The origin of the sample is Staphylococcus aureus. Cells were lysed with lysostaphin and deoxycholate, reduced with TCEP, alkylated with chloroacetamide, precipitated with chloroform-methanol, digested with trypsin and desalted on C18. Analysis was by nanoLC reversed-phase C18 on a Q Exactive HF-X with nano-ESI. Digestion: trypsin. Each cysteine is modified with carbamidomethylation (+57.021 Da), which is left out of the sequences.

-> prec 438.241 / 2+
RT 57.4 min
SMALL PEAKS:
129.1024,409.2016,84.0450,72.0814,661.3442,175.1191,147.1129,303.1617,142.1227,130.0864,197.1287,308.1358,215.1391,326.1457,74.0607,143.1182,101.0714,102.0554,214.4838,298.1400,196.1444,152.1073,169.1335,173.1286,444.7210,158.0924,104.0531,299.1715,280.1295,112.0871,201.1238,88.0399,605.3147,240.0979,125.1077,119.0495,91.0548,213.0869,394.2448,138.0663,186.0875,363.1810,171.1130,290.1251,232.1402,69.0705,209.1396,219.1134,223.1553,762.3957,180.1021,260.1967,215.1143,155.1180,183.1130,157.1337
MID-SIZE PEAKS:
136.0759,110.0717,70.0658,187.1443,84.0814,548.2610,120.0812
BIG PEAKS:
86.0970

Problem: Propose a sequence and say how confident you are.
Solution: LTLGQMGR, probability 99%

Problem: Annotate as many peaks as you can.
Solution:
* 175.1191 = y1
* 232.1402 = y2
* 363.1810 = y3
* 548.2610 = y5
* 661.3442 = y6
* 762.3957 = y7
* 215.1391 = b2
* 158.0924 = y1-NH3
* 215.1143 = y2-NH3
* 197.1287 = b2-H2O
* 187.1443 = a2
* 299.1715 = int LGQ
* 74.0607 = imm. T
* 84.0450 = imm. Q-NH3
* 86.0970 = imm. L/I
* 101.0714 = imm. Q
* 104.0531 = imm. M
* 112.0871 = imm. R-NH3

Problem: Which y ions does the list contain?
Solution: y1, y2, y3, y5, y6 and y7.

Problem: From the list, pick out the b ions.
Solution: b2.

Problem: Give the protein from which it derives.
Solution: GlcNAc-PI de-N-acetylase family protein (mshB, A0A8G2I0A3), residues 40 to 47 (not unique: other genes encoding it, 5).

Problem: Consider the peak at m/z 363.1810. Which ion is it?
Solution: That peak, m/z 363.1810, is y3: the last 3 residues (MGR), charge 1+.